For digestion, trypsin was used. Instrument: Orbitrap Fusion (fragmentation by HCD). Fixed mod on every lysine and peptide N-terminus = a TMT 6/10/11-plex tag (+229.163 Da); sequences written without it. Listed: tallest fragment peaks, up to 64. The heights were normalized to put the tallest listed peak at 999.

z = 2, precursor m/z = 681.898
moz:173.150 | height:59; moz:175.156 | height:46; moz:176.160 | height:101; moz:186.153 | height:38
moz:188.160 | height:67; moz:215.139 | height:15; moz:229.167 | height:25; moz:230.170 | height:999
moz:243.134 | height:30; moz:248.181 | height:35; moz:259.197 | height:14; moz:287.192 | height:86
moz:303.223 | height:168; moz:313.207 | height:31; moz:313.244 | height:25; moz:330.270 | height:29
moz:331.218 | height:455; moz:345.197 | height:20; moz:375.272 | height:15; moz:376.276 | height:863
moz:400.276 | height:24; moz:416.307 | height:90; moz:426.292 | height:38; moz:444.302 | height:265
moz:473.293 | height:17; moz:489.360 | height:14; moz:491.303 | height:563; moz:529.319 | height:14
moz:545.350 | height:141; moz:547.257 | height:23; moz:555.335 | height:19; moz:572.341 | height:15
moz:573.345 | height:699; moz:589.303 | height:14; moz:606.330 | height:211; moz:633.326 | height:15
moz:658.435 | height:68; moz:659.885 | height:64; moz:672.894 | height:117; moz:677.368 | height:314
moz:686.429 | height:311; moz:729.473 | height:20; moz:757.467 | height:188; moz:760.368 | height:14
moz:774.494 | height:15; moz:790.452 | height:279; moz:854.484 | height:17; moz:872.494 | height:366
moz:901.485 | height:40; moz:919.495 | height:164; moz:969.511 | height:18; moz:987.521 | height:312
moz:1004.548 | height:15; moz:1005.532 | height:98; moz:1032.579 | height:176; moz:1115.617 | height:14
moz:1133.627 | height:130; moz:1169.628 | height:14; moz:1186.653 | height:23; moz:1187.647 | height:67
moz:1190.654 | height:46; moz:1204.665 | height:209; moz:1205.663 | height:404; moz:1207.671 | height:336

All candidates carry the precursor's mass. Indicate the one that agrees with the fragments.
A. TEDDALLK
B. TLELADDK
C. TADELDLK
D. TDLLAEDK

The answer is B, TLELADDK.

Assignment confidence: confident
Annotation:
230.170 → whole tag
376.276 → y1+
573.345 → b3+
491.303 → y2+
331.218 → b1+
872.494 → b6+
677.368 → y4+
987.521 → b7+
686.429 → b4+
790.452 → y5+
444.302 → b2+
606.330 → y3+
757.467 → b5+
1032.579 → y7+
303.223 → a1+
919.495 → y6+
545.350 → a3+
672.894 → p-H2O++
416.307 → a2+
658.435 → a4+
901.485 → y6-H2O+
426.292 → b2-H2O+
243.134 → int(LE)
729.473 → a5+
555.335 → b3-H2O+
969.511 → b7-H2O+
473.293 → y2-H2O+
854.484 → b6-H2O+
215.139 → int(LE-CO)
589.303 → y3-NH3+